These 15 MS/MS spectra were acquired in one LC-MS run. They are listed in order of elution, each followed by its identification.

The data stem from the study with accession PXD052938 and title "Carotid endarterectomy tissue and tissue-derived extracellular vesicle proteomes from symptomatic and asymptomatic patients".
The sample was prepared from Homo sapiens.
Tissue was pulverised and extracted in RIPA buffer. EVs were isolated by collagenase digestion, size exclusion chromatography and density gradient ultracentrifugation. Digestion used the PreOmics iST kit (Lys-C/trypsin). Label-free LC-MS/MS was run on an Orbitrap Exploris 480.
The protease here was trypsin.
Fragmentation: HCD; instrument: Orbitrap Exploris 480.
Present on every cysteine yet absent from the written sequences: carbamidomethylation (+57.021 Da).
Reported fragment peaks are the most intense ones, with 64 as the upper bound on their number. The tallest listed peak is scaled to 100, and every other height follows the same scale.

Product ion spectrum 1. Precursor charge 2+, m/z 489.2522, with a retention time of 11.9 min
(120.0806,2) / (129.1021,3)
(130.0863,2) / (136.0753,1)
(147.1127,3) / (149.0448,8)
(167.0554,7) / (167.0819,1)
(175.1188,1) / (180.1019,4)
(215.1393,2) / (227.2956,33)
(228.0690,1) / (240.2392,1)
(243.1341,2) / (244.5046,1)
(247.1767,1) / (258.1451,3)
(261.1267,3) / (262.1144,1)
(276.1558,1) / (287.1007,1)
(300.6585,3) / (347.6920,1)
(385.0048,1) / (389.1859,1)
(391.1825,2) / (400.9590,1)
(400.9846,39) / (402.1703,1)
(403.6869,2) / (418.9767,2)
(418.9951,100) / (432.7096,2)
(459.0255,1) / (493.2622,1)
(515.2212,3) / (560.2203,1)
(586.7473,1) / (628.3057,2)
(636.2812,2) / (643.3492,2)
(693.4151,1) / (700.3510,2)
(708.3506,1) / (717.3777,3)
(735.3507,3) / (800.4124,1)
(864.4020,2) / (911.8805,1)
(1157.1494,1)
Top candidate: IM(+15.99)QVVDEK
Estimated probability: 0.90
PTMs: oxidation on M2 | Cleavages seen: 6 of 7 | Protein match: Acid ceramidase (ASAH1, Q13510) | Residues the ladder does not order: none
Peak identities:
y1-H2O: 129.1021
y1-NH3: 130.0863
y1: 147.1127
y2-H2O: 258.1451
b2: 261.1267
y2: 276.1558
b3: 389.1859
y3: 391.1825
y7 2+: 432.7096
y6-NH3: 700.3510
y6: 717.3777
y7-CH4SO: 800.4124

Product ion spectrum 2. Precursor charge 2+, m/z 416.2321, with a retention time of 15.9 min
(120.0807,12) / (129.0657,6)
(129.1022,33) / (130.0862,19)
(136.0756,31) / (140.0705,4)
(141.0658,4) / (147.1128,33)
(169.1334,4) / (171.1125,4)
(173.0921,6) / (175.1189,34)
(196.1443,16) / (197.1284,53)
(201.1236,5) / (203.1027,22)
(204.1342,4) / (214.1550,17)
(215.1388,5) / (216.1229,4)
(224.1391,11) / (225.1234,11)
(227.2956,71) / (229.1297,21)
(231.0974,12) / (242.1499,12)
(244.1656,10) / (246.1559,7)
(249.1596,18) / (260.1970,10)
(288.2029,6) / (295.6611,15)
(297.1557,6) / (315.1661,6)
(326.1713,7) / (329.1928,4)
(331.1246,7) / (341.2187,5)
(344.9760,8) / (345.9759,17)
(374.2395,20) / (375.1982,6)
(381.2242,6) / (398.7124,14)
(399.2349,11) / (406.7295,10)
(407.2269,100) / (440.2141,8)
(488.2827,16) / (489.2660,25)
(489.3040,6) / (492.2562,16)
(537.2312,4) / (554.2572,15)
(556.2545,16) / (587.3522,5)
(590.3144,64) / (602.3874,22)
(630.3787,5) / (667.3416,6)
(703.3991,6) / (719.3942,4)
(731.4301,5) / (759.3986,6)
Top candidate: QLTDNLK
Estimated probability: 0.99
PTMs: none | Cleavages seen: 6 of 6 | Protein match: CD109 antigen (CD109, Q6YHK3) | Residues the ladder does not order: none
Peak identities:
y1-H2O: 129.1022
y1-NH3: 130.0862
y1: 147.1128
a2: 214.1550
b2-H2O: 224.1391
b2-NH3: 225.1234
b2: 242.1499
y2: 260.1970
y5 2+: 295.6611
b3-NH3: 326.1713
internal TDN: 331.1246
y3: 374.2395
precursor-H2O 2+: 407.2269
b4-H2O: 440.2141
y4: 489.2660
b5-H2O: 554.2572
y5: 590.3144
b6-H2O: 667.3416
y6: 703.3991

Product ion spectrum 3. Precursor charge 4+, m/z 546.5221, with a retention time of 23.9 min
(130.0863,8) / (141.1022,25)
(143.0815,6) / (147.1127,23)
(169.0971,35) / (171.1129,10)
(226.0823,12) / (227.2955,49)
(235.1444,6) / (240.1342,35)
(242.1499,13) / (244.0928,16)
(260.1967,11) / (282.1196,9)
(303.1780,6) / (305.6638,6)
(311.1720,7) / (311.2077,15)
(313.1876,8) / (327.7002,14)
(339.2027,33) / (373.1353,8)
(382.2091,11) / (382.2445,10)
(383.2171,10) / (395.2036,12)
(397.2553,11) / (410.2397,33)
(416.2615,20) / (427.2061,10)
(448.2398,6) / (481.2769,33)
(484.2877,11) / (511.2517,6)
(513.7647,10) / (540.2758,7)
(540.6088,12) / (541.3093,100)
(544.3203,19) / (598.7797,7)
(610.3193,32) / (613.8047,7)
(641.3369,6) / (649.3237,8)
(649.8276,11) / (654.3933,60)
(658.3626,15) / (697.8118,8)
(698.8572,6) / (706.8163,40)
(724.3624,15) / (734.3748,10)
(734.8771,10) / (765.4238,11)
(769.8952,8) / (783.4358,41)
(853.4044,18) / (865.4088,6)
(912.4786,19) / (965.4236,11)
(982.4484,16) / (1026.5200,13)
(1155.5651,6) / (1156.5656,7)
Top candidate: VYIHHM(+15.99)SPTGGTDINGALQR
Estimated probability: 0.90
PTMs: oxidation on M6 | Cleavages seen: 6 of 19 | Protein match: Inter-alpha-trypsin inhibitor heavy chain H5 (ITIH5, Q86UX2) | Residues the ladder does not order: V1-G11, T12-D13, G16-A17, Q19-R20
Peak identities:
a2: 235.1444
y2: 303.1780
y3: 416.2615
y10-H2O 2+: 513.7647
y5: 544.3203
b11 2+: 598.7797
y6-NH3: 641.3369
y6: 658.3626
b13-H2O 2+: 697.8118
b13 2+: 706.8163

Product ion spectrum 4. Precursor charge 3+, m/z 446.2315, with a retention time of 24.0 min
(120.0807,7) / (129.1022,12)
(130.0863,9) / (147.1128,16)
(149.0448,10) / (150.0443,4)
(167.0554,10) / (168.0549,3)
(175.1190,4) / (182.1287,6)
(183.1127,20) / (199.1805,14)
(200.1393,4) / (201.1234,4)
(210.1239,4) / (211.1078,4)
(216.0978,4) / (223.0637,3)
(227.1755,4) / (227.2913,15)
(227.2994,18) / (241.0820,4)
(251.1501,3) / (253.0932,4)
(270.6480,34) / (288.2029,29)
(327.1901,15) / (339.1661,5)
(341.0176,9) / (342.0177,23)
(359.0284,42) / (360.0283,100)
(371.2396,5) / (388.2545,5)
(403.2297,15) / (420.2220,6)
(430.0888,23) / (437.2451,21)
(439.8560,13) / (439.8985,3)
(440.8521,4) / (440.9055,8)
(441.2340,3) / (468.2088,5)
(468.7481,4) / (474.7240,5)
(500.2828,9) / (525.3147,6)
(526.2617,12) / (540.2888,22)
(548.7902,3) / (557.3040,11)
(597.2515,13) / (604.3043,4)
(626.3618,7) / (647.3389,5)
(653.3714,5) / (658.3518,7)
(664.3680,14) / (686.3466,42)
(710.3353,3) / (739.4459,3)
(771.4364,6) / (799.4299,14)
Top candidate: (-17.03)-QVEEELTHLQK
Estimated probability: 0.90
PTMs: cyclisation to pyroglutamate on the N-terminus | Cleavages seen: 6 of 10 | Protein match: Isoform 2 of Tropomyosin alpha-4 chain (TPM4, P67936-2) | Residues the ladder does not order: Q1-V2, L9-Q10
Peak identities:
y1-H2O: 129.1022
y1-NH3: 130.0863
y1: 147.1128
a2: 183.1127
b2: 211.1078
y3: 388.2545
y4: 525.3147
y5: 626.3618
y6: 739.4459
Another precursor seems to contribute: RTLEGELHDLR (3+, m/z 446.91): y1 175.1190, y2 288.2029, b3 371.2396, y3 403.2297, b4 500.2828, y4 540.2888, b5 557.3040, y5 653.3714, b6 686.3466, b7 799.4299

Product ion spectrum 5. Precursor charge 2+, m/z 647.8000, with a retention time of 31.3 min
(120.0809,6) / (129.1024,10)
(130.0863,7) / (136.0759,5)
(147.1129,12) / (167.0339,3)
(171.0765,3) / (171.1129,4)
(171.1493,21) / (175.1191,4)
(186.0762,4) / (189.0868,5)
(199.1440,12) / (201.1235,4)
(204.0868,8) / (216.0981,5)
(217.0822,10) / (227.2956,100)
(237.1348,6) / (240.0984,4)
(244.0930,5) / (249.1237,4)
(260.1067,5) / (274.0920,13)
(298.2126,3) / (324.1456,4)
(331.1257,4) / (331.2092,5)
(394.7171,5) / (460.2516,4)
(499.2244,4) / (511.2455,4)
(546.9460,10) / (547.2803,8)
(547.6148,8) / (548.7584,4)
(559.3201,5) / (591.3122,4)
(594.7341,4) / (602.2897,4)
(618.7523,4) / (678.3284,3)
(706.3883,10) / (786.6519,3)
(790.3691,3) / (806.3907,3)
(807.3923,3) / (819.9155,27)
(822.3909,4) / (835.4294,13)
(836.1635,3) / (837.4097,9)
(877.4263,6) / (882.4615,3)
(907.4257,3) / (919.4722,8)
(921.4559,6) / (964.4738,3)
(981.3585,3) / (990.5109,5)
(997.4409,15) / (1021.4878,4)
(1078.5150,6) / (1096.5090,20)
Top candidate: SENEEFVEVGR
Estimated probability: 0.90
PTMs: none | Cleavages seen: 8 of 10 | Protein match: cAMP-dependent protein kinase type I-alpha regulatory subunit (PRKAR1A, P10644) | Residues the ladder does not order: S1-E2, V9-G10
Peak identities:
F immonium: 120.0809
y1: 175.1191
a2: 189.0868
b2: 217.0822
b3: 331.1257
y3: 331.2092
y4: 460.2516
y5: 559.3201
y6: 706.3883
y7: 835.4294
y8: 964.4738
y9: 1078.5150

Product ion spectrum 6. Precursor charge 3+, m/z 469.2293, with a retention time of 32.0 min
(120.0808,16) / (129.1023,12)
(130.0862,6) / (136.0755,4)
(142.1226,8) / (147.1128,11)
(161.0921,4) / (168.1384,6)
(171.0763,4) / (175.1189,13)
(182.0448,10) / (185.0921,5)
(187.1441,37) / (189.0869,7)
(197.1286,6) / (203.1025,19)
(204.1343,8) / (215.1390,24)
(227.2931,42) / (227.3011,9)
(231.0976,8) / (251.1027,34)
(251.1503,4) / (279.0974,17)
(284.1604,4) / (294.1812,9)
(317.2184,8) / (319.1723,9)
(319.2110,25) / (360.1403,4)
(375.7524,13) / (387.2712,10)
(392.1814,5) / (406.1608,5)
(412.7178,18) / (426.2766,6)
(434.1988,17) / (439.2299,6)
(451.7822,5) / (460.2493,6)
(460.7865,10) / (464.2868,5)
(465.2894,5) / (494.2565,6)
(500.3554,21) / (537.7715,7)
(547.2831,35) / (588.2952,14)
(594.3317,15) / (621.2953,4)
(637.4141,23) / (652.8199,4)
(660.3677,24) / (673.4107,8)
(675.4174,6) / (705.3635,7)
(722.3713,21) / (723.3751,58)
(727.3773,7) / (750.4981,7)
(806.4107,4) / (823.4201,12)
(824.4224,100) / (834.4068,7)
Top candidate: TETSHEQWLFK
Estimated probability: 0.90
PTMs: none | Cleavages seen: 7 of 10 | Protein match: Filamin A-interacting protein 1-like (FILIP1L, Q4L180) | Residues the ladder does not order: H5-W8
Peak identities:
F immonium: 120.0808
y1-H2O: 129.1023
y1-NH3: 130.0862
y1: 147.1128
a2: 203.1025
y3 2+: 204.1343
b2: 231.0976
y2: 294.1812
y7 2+: 494.2565
y8 2+: 537.7715
y9 2+: 588.2952
y10 2+: 652.8199

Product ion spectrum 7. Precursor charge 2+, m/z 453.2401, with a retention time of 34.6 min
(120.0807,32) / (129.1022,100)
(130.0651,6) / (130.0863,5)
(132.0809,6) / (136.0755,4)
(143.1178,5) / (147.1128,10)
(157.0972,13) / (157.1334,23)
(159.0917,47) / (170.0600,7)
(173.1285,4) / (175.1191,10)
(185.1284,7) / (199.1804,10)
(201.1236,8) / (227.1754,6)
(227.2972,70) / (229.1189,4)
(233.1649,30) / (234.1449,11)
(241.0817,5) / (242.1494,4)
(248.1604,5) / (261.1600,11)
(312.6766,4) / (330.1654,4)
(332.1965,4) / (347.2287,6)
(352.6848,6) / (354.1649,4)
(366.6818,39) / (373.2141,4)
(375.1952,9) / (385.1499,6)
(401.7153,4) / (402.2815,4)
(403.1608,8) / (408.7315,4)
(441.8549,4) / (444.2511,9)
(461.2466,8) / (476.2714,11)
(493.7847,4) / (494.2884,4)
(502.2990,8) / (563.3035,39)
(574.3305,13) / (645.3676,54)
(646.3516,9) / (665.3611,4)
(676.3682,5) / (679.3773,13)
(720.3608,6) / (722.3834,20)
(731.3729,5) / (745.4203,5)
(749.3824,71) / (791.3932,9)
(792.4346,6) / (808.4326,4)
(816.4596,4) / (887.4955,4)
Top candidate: GVWSELSK
Estimated probability: 0.99
PTMs: none | Cleavages seen: 6 of 7 | Protein match: Cytoplasmic dynein 1 heavy chain 1 (DYNC1H1, Q14204) | Residues the ladder does not order: G1-V2
Peak identities:
a2: 129.1022
y1-NH3: 130.0863
y1: 147.1128
b2: 157.0972
W immonium: 159.0917
internal LS-CO: 173.1285
internal LS: 201.1236
y2: 234.1449
internal SEL: 330.1654
y3: 347.2287
y6-NH3 2+: 366.6818
y6 2+: 375.1952
internal WSE-H2O: 385.1499
internal WSE: 403.1608
y4: 476.2714
y5: 563.3035
y6-H2O: 731.3729
y6: 749.3824
Another precursor seems to contribute: EELVAAVEDVRK (3+, m/z 453.25): y3 402.2815, y5 646.3516, y6 745.4203, y7 816.4596, y8 887.4955

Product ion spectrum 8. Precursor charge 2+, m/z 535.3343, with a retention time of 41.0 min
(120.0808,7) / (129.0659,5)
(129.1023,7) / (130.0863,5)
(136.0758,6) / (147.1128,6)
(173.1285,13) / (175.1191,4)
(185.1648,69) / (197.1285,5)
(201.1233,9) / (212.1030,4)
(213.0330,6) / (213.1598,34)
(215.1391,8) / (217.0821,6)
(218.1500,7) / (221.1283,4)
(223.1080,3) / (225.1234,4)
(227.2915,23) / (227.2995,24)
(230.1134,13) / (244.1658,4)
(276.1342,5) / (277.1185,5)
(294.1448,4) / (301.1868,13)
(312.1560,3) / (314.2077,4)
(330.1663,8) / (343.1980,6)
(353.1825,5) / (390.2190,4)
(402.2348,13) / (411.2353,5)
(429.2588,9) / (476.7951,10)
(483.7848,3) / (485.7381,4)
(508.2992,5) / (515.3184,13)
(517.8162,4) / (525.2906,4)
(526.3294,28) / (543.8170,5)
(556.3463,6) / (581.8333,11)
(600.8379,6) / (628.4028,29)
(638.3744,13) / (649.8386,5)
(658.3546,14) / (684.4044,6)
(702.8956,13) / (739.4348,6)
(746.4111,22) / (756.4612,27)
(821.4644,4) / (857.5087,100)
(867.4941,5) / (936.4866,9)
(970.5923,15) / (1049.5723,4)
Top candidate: VLTQLITGPK
Estimated probability: 0.99
PTMs: none | Cleavages seen: 9 of 9 | Protein match: Delta-sarcoglycan (SGCD, Q92629) | Residues the ladder does not order: none
Peak identities:
y1-H2O: 129.1023
y1-NH3: 130.0863
y1: 147.1128
a2: 185.1648
internal LT-H2O: 197.1285
internal TQ-H2O: 212.1030
b2: 213.1598
internal LT: 215.1391
internal TQ: 230.1134
y2: 244.1658
y3: 301.1868
b3: 314.2077
internal LTQ: 343.1980
y4: 402.2348
y8 2+: 429.2588
y9-H2O 2+: 476.7951
y5: 515.3184
precursor-H2O 2+: 526.3294
y6: 628.4028
y7-NH3: 739.4348
y7: 756.4612
y8: 857.5087
y9: 970.5923

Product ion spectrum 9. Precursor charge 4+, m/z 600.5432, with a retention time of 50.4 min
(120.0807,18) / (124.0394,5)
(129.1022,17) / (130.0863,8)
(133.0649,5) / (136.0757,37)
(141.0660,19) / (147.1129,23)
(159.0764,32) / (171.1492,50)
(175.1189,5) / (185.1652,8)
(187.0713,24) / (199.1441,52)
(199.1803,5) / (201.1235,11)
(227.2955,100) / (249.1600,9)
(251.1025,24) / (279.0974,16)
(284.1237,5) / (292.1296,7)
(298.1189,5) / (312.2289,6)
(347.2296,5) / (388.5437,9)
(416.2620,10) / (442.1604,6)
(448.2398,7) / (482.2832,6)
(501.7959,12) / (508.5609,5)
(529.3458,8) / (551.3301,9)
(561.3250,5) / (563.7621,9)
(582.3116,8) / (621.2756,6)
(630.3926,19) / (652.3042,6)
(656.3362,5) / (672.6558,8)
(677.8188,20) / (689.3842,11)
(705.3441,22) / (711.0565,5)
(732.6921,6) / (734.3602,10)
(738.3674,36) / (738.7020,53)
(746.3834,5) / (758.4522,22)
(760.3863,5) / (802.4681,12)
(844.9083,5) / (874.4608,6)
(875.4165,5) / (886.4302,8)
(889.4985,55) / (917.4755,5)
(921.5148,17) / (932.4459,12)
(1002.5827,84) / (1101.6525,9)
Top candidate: GEVVRDFEIIDNHDYSYTVK
Estimated probability: 0.99
PTMs: none | Cleavages seen: 11 of 19 | Protein match: Filamin-C (FLNC, Q14315) | Residues the ladder does not order: G1-E2, V4-D6, F7-E8, N12-H13, Y15-Y17, T18-V19
Peak identities:
F immonium: 120.0807
y1-H2O: 129.1022
y1-NH3: 130.0863
Y immonium: 136.0757
y1: 147.1129
a2: 159.0764
b2: 187.0713
y3: 347.2296
y9 2+: 563.7621
y10 2+: 621.2756
b6: 656.3362
y11 2+: 677.8188
y17 3+: 705.3441
y12 2+: 734.3602
y18 3+: 738.3674
y18 3+ 13C: 738.7020
y6: 760.3863
y7: 875.4165
b8: 932.4459
Another precursor seems to contribute: VVISLQLTAEK (2+, m/z 600.86): b2 199.1441, b3 312.2289, y4 448.2398, y5 561.3250, y6 689.3842, y7 802.4681, y8 889.4985, y9 1002.5827, y10 1101.6525

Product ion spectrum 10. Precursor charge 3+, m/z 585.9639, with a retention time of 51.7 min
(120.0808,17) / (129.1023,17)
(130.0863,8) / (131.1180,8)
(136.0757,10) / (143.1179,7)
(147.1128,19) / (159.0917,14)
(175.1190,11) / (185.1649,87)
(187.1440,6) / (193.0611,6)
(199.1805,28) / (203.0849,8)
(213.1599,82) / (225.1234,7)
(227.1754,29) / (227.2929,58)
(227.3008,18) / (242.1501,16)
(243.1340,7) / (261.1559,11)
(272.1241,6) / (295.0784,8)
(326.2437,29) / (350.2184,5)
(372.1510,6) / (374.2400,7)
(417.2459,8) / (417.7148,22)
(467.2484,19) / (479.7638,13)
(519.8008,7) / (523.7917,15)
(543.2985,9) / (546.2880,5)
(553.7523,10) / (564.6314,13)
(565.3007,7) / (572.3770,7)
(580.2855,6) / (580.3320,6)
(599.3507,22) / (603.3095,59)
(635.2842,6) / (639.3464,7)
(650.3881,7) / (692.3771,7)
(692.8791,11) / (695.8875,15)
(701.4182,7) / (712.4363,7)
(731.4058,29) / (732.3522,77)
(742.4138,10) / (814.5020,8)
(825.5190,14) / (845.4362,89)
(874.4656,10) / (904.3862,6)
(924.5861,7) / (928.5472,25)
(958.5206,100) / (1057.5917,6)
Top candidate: M(+15.99)M(+15.99)ALDREVQYLLNK
Estimated probability: 0.90
PTMs: oxidation on M1 and oxidation on M2 | Cleavages seen: 8 of 13 | Protein match: Hypoxia up-regulated protein 1 (HYOU1, Q9Y4L1) | Residues the ladder does not order: D5-Q9
Peak identities:
y1-H2O: 129.1023
y1-NH3: 130.0863
Y immonium: 136.0757
y1: 147.1128
y2: 261.1559
b2: 295.0784
y3: 374.2400
b9 2+: 553.7523
precursor-CH4SO 3+: 564.6314
precursor-NH3 3+: 580.2855
b10 2+: 635.2842
y10 2+: 639.3464
y5: 650.3881
y11 2+: 695.8875
y12 2+: 731.4058
Another precursor seems to contribute: LVILEGELER (2+, m/z 585.84): y1 175.1190, b2 213.1599, b3 326.2437, y3 417.2459, y4 546.2880, y5 603.3095, y6 732.3522, y7 845.4362, y8 958.5206, y9 1057.5917

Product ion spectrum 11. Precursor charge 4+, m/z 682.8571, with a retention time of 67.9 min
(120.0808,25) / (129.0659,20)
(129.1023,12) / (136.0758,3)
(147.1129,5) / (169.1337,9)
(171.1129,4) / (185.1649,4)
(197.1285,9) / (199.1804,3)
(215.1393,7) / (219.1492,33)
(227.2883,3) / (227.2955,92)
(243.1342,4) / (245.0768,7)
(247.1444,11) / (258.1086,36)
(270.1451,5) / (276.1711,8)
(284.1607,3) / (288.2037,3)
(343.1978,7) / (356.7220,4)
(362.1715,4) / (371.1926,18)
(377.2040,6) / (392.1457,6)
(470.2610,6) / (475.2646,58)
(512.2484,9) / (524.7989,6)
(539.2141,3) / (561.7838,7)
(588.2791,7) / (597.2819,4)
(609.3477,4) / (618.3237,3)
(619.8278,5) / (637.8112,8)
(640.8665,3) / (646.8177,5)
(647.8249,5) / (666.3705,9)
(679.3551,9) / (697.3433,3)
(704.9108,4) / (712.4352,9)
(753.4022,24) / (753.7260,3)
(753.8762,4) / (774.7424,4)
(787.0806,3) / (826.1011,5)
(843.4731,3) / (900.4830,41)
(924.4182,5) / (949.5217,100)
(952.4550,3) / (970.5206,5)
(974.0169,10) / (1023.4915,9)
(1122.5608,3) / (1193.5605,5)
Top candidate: GAEIVADTFRDFAVSTVPVSGPSHLR
Estimated probability: 0.90
PTMs: none | Cleavages seen: 11 of 25 | Protein match: Putative hydrolase DDAH2 (DDAH2, O95865) | Residues the ladder does not order: G1-A2, A6-A13, V14-T16, P18-V19, P22-H24, L25-R26
Peak identities:
F immonium: 120.0808
b2: 129.0659
internal VP-CO: 169.1337
internal VA: 171.1129
internal VP: 197.1285
internal EI-CO: 215.1393
internal EI: 243.1342
b3: 258.1086
internal PVS: 284.1607
y2: 288.2037
a4: 343.1978
b4: 371.1926
y7 2+: 377.2040
b5: 470.2610
y9 2+: 475.2646
y10 2+: 524.7989
y5: 609.3477
y6: 666.3705
b13 2+: 697.3433
y7: 753.4022
y21 3+: 753.7260
y9: 949.5217

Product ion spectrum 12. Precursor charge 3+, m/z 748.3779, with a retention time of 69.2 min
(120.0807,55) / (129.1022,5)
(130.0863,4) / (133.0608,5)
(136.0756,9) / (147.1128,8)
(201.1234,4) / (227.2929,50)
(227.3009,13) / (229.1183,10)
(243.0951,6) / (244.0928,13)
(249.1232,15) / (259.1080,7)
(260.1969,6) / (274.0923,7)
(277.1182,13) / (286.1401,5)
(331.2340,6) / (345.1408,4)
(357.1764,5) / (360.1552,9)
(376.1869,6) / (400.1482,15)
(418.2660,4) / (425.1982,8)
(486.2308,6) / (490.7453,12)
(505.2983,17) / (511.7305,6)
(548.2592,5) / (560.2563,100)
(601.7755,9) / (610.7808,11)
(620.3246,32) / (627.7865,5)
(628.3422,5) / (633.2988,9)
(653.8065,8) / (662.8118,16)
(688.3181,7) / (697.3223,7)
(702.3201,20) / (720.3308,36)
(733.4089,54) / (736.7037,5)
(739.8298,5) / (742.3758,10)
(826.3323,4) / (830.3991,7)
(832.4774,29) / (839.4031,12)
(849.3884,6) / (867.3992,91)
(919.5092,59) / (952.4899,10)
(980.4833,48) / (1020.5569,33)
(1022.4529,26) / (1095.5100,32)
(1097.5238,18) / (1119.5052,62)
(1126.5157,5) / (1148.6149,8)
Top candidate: RVDDFSFIDQTSVLDSSALK
Estimated probability: 0.99
PTMs: none | Cleavages seen: 16 of 19 | Protein match: Uncharacterized protein KIAA1671 (KIAA1671, Q9BY89) | Residues the ladder does not order: R1-D4
Peak identities:
b2-NH3 2+: 120.0807
y1-H2O: 129.1022
y1-NH3: 130.0863
y1: 147.1128
y4-NH3 2+: 201.1234
internal ID: 229.1183
internal DQ: 244.0928
y2: 260.1969
y3: 331.2340
internal DQT: 345.1408
internal IDQ: 357.1764
internal FID: 376.1869
y4: 418.2660
b7-H2O 2+: 425.1982
b4: 486.2308
b8 2+: 490.7453
y5: 505.2983
b9 2+: 548.2592
y6: 620.3246
b5: 633.2988
b11-H2O 2+: 653.8065
b11 2+: 662.8118
b12-H2O 2+: 697.3223
b6-H2O: 702.3201
b6: 720.3308
y7: 733.4089
precursor-H2O 3+: 742.3758
y8: 832.4774
a7: 839.4031
b7-H2O: 849.3884
b7: 867.3992
y9: 919.5092
a8: 952.4899
b8: 980.4833
y10: 1020.5569
b9: 1095.5100
y11: 1148.6149

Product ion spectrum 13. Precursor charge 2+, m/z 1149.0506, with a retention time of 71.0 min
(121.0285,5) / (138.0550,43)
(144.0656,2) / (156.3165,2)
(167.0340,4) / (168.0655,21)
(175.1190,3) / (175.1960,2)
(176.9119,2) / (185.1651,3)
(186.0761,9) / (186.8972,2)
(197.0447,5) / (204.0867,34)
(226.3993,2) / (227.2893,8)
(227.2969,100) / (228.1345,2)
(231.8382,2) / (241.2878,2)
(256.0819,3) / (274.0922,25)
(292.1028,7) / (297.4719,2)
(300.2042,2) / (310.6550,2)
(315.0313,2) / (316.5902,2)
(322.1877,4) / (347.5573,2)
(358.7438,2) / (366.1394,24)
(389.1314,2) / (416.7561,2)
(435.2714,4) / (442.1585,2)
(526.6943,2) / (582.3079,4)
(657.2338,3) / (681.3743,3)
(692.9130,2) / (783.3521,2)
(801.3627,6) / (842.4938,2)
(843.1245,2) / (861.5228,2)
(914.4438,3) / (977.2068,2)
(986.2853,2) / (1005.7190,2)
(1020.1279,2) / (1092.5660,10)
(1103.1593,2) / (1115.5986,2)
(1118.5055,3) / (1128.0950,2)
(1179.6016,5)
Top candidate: IVEGSDAEIGM(+15.99)SPWQVM(+15.99)LFR
Estimated probability: 0.90
PTMs: oxidation on M11 and oxidation on M17 | Cleavages seen: 9 of 19 | Protein match: Prothrombin (F2, P00734) | Residues the ladder does not order: I1-E8, G10-M11, P13-Q15
Peak identities:
y1: 175.1190
a2: 185.1651
y2: 322.1877
y3: 435.2714
y4: 582.3079
y5: 681.3743
b8-H2O: 783.3521
b8: 801.3627
b9: 914.4438
y8: 1092.5660
y9-CH4SO: 1115.5986
b11: 1118.5055
y9: 1179.6016

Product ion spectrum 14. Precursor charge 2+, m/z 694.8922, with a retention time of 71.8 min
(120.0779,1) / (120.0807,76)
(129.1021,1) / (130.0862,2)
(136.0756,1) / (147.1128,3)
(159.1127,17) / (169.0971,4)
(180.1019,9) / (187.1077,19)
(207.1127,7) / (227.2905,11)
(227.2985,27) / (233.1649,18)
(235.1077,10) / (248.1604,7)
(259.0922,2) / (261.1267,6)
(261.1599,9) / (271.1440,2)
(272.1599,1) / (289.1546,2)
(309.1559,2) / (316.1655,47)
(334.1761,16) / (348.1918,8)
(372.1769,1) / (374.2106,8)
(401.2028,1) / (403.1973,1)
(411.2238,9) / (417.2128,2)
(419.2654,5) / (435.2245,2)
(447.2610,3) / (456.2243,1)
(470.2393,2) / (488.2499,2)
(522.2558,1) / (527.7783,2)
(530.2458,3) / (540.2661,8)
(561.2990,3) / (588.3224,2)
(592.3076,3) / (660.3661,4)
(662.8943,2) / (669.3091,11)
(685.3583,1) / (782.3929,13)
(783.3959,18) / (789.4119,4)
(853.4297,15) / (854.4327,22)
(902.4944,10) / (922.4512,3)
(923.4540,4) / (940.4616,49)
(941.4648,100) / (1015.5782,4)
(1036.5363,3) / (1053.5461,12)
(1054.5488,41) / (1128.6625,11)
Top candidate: LM(+15.99)LLLEVISGER
Estimated probability: 0.90
PTMs: oxidation on M2 | Cleavages seen: 6 of 11 | Residues the ladder does not order: L1-M2, I8-R12
Peak identities:
b2: 261.1267
b3: 374.2106
y5: 561.2990
y6: 660.3661
precursor-CH4SO 2+: 662.8943
y7: 789.4119
y8: 902.4944
y9: 1015.5782
y10: 1128.6625

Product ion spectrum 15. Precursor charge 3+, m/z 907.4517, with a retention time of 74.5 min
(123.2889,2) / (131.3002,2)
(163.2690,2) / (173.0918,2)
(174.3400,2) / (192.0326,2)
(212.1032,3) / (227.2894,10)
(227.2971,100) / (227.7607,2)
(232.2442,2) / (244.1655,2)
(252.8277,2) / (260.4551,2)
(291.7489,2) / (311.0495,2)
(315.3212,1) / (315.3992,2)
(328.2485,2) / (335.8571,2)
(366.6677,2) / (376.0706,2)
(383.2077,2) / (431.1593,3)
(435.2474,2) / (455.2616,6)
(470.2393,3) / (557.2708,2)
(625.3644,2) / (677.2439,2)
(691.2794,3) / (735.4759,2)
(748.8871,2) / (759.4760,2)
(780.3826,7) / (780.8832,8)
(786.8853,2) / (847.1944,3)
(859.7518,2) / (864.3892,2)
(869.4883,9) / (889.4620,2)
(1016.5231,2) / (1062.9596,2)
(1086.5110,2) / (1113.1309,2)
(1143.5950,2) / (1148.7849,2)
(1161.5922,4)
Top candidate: SFGTTVSPWVVPM(+15.99)DALM(+15.99)PFAVPNPK
Estimated probability: 0.90
PTMs: oxidation on M13 and oxidation on M17 | Cleavages seen: 6 of 24 | Protein match: Fumarylacetoacetase (FAH, P16930) | Residues the ladder does not order: S1-V11, P12-L16, P18-F19, A20-V21, P22-N23, P24-K25
Peak identities:
y2: 244.1655
y8 2+: 435.2474
y4: 455.2616
y6: 625.3644
y14 2+: 780.3826
y14 2+ 13C: 780.8832
y8: 869.4883
y9: 1016.5231
b11: 1161.5922